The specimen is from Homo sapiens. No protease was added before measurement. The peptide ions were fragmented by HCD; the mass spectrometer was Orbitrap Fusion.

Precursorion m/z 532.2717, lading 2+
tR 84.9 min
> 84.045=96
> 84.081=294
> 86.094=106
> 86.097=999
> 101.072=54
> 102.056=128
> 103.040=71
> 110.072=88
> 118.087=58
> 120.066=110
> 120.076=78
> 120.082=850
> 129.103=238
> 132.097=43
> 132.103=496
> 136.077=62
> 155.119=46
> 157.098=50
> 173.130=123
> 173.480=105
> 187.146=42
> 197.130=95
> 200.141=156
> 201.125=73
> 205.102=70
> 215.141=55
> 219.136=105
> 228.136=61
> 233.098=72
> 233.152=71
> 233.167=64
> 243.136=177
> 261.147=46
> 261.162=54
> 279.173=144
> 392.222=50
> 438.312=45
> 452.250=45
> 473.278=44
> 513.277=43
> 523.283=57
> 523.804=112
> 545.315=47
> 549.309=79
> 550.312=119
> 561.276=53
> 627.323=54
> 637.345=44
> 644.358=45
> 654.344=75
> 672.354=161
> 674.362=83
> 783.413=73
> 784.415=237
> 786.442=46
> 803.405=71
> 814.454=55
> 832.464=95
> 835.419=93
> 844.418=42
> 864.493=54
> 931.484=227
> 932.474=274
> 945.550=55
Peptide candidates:
* TMISQIEEI (99%)
Calculated mass: 1062.5267 Da
Backbone bonds with an ion: 5 of 8
Species: Homo sapiens
Measured neutral mass: 1062.529 Da
Order not shown by the fragments: T1-M2, I3-Q5
Marked peaks: imm. E-18 = 84.05, imm. L/I = 86.10, imm. Q = 101.07, imm. E = 102.06, y(1) = 132.10, a(2) = 205.10, b(2) = 233.10, y(2)-18 = 243.14, y(2) = 261.15, b(5) = 561.28, b(6) = 674.36, b(7) = 803.41